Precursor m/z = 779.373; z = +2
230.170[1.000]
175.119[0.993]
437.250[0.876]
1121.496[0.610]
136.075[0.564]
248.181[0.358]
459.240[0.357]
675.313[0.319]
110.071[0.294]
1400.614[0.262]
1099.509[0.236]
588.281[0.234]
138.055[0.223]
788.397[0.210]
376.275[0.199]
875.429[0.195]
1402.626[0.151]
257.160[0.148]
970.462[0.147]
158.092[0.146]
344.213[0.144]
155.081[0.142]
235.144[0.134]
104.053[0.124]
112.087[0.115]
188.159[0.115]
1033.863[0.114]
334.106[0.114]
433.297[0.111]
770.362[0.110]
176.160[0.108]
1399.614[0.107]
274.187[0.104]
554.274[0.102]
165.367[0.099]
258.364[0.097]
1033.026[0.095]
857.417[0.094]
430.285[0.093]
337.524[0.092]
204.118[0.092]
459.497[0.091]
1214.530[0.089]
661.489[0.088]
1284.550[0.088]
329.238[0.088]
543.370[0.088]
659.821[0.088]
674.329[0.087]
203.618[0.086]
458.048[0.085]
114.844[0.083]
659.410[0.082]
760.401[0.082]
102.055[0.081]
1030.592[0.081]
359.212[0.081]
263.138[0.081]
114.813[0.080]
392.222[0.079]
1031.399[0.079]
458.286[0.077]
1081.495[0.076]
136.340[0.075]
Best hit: (tmt)-NDESLSMDYVR
ID confidence: confident
Modified residues: a TMT 6/10/11-plex tag on the N-terminus
Molecular formula: C62[13C]4H105N16[15N]O24S
Calculated mass: 1556.7344 Da
Intensity explained: 63%
Cleavages seen: 9 of 10
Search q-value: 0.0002
Protein: Intermembrane lipid transfer protein VPS13A (Vps13a, Q5H8C4)
Organism: Mus musculus
Precursor neutral mass: 1556.731 Da
Order taken from the database: M7-D8
What each peak is: 175.119 -> y1; 274.187 -> y2; 437.250 -> y3; 970.462 -> y8; 1099.509 -> y9; 1214.530 -> y10; 344.213 -> b1; 459.240 -> b2; 588.281 -> b3; 675.313 -> b4; 788.397 -> b5; 875.429 -> b6; 1121.496 -> b8; 1284.550 -> b9; 158.092 -> y1-NH3; 257.160 -> y2-NH3; 1081.495 -> y9-H2O; 857.417 -> b6-H2O; 760.401 -> a5; 235.144 -> int(YV-CO); 263.138 -> int(YV); 334.106 -> int(SMD); 102.055 -> immonium E; 104.053 -> immonium M; 112.087 -> immonium R-NH3; 136.075 -> immonium Y; 230.170 -> cleaved tag

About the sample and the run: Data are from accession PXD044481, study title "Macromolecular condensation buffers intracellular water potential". In terms of species, the sample is from Mus musculus. Primary mouse lung fibroblasts were adapted for two weeks to different temperatures and medium osmolarities to study proteome and phosphoproteome adaptation to changes in water potential. Ten samples (five conditions in duplicate) were TMT-labelled, pooled and fractionated. Sample conditions: material: primary lung fibroblasts; tmt channels: control, hypoosmotic, hyperosmotic, low temperature, high temperature (duplicates) mixed in one run. Proteins were digested with trypsin. The instrument in this experiment was Q Exactive; ions were fragmented by HCD.